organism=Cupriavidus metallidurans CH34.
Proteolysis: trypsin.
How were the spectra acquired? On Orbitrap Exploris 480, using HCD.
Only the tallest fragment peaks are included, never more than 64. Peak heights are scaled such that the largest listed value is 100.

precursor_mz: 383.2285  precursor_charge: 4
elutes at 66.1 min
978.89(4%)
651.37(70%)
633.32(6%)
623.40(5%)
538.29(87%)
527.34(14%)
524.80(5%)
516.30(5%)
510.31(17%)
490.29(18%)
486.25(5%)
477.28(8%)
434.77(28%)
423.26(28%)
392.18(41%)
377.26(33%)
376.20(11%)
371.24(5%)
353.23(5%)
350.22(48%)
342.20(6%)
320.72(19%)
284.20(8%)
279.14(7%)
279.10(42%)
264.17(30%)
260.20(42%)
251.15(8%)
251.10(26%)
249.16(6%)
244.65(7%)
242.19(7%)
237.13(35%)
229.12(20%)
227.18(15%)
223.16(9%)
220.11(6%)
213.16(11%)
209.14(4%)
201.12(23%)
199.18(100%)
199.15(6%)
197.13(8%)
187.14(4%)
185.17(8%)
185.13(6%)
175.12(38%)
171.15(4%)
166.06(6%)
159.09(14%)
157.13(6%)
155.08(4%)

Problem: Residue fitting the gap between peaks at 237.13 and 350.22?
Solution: A residue mass of 113.08, that of leucine or isoleucine (L/I), matches the observed gap of 113.09.

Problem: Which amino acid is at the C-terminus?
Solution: R, arginine.

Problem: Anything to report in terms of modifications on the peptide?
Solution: Negative.

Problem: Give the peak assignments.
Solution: y1+ at 175.12 | a2+ at 209.14 | b2+ at 237.13 | y4++ at 264.17 | y5++ at 320.72 | int. DIL at 342.20 | b3+ at 350.22 | int. PVR at 353.23 | y6++ at 377.26 | y7++ at 434.77 | y8-NH3++ at 490.29 | y4-NH3+ at 510.31 | b5-H2O+ at 516.30 | y4+ at 527.34 | y5-NH3+ at 623.40

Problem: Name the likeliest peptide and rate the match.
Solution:
#1 VHLPSQDILPVRR 99%

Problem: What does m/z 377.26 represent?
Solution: That's y6++ at m/z 377.26, in other words the last 6 residues (ILPVRR), charge 2+.

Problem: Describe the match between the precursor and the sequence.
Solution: The m/z calculates to 383.2282, so the error is +0.7 ppm.

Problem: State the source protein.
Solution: Phosphate-binding protein PstS (pstS, Q1LLB2), residues 144 to 156.

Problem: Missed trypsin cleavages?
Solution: Missed sites: 1, after R12.